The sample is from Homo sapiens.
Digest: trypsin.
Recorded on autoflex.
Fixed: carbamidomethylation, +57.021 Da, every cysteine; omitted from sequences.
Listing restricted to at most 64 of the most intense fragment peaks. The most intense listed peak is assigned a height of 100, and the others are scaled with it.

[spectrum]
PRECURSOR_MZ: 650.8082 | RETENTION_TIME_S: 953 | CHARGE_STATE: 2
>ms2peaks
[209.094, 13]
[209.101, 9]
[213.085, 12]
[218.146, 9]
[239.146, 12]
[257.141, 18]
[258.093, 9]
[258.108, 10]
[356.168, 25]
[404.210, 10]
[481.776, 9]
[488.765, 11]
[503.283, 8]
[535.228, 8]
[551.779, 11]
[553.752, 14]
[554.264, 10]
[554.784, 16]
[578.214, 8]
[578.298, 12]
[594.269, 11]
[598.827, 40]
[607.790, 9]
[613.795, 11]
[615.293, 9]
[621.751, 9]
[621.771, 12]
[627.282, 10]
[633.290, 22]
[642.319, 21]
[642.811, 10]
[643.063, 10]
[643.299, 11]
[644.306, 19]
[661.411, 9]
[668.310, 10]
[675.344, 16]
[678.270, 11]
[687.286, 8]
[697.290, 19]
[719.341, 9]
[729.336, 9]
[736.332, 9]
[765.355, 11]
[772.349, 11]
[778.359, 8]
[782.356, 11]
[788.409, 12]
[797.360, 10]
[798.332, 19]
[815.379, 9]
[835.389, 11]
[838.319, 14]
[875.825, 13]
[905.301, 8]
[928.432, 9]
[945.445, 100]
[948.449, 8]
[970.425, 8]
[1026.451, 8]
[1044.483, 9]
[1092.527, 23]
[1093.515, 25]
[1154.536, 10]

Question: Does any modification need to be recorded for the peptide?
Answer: No modifications to list.

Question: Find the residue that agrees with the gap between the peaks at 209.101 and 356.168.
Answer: The gap is 147.067, which matches phenylalanine (F), residue mass 147.068.

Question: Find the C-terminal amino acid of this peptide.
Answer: Lysine [K].

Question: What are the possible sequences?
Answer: AHFPEDTVEQK
Estimated confidence: 0.99

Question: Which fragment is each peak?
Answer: 945.45 y8, 356.17 b3, 1092.53 y9, 697.29 b6, 798.33 b7, 404.21 y3, 209.10 b2, 719.34 y6, 928.43 y8-NH3, 615.29 y10++, 1026.45 b9, 503.28 y4

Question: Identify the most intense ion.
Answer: m/z 945.445 = y8; the last 8 residues (PEDTVEQK), charge 1+.